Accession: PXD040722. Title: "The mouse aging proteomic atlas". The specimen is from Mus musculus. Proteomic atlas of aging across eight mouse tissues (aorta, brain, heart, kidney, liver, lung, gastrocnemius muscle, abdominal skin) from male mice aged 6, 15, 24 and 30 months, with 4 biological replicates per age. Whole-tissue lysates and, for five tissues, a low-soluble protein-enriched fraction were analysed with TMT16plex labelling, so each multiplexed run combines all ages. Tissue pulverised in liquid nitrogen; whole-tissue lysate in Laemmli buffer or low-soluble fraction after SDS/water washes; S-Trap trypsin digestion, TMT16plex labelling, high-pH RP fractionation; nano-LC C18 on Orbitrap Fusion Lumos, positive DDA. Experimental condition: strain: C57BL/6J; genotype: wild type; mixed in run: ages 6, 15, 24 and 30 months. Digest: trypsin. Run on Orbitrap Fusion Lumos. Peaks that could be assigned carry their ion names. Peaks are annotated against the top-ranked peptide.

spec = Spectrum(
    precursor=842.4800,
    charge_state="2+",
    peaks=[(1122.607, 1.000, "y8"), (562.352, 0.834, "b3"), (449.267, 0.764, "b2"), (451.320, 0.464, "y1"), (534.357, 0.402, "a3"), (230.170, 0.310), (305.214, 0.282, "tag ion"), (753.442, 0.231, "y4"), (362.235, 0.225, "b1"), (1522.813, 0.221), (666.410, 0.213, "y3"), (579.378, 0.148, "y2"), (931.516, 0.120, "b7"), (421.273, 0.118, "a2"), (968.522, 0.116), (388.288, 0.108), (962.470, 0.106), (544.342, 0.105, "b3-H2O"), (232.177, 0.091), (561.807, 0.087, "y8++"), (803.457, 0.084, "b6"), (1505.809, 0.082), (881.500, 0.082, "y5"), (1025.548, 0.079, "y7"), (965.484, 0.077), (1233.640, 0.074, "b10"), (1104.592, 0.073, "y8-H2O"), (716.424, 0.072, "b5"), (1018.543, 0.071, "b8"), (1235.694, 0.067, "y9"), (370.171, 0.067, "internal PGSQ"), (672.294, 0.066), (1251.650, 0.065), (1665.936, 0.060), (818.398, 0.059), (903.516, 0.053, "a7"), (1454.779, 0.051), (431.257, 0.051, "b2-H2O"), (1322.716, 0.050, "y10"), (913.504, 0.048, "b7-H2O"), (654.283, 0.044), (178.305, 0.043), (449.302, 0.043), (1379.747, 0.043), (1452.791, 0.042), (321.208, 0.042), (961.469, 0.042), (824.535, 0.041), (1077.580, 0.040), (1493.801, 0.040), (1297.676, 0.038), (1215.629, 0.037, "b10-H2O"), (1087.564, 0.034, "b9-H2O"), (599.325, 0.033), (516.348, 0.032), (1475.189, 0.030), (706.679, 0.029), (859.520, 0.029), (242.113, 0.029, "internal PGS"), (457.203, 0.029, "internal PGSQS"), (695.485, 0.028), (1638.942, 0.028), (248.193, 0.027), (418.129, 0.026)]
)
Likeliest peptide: [TMTpro]-GSLPGSQSSQK[TMTpro]
Confidence: 99%
Theoretical neutral mass: 1682.9448 Da
Share of listed intensity explained: 74%
Bond coverage: 10 of 10
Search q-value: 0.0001
Source protein: Multimerin-1 (Mmrn1, B2RPV6)
Position in protein: 933-943
Taxon: Mus musculus
Precursor neutral mass: 1682.945 Da
Order not shown by the fragments: none